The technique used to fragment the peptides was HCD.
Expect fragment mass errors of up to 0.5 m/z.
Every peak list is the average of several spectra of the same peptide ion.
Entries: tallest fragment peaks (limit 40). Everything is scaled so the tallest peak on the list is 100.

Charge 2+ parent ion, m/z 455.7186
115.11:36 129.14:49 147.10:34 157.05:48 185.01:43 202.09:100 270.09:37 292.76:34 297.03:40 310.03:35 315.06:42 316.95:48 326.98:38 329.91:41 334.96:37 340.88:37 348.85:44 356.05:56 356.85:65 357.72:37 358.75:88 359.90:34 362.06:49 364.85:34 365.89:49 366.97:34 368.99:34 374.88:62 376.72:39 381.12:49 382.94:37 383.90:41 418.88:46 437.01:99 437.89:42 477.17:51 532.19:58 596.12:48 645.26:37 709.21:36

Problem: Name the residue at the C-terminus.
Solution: It is lysine (K).

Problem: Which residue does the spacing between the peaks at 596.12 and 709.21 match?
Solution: The gap is 113.09, which matches leucine or isoleucine (L/I), residue mass 113.08.

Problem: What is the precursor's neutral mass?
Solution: 909.423 Da, where the mass equals 2 times (m/z − 1.00728).

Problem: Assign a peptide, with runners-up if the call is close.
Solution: SNLTNSM(ox)K (0.98)

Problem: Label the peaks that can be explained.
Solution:
m/z 147.10: y_1
m/z 381.12: y_3
m/z 596.12: y_5
m/z 709.21: y_6
m/z 202.09: b_2
m/z 315.06: b_3

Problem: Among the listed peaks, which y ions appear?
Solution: y1, y3, y5 and y6.